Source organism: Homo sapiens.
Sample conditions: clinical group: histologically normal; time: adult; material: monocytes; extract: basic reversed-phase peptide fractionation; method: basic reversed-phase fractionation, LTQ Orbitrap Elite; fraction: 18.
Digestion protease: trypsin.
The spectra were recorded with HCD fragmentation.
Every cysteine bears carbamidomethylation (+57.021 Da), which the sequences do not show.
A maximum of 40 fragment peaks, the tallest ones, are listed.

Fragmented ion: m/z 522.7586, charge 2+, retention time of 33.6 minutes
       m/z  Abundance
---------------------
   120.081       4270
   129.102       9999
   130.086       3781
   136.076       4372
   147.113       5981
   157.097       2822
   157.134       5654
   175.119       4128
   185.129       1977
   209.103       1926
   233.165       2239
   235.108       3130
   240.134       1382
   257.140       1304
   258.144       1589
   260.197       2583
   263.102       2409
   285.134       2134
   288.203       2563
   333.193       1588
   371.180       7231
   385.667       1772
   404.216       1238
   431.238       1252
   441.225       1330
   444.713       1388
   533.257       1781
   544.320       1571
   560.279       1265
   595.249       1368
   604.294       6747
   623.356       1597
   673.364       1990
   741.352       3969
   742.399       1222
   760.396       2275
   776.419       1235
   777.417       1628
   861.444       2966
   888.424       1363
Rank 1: [+43.0058]-LFHAEQEK - 0.99
Modifications: carbamylation on the N-terminus
Molecular formula: C46H69N13O15
Calculated monoisotopic mass: 1043.5036 Da
Measured neutral mass: 1043.503 Da
Stretches of unproven order: Q6-E7
Peak assignments:
* 147.11 = y1
* 404.22 = y3
* 533.26 = y4
* 604.29 = y5
* 741.35 = y6
* 371.18 = y6++
* 888.42 = y7
* 444.71 = y7++
* 157.10 = b1
* 441.23 = b3
* 130.09 = y1-NH3
* 258.14 = y2-H2O
* 129.10 = a1
* 209.10 = HA internal
* 257.14 = FH-CO internal
* 285.13 = FH internal
* 120.08 = imm(F)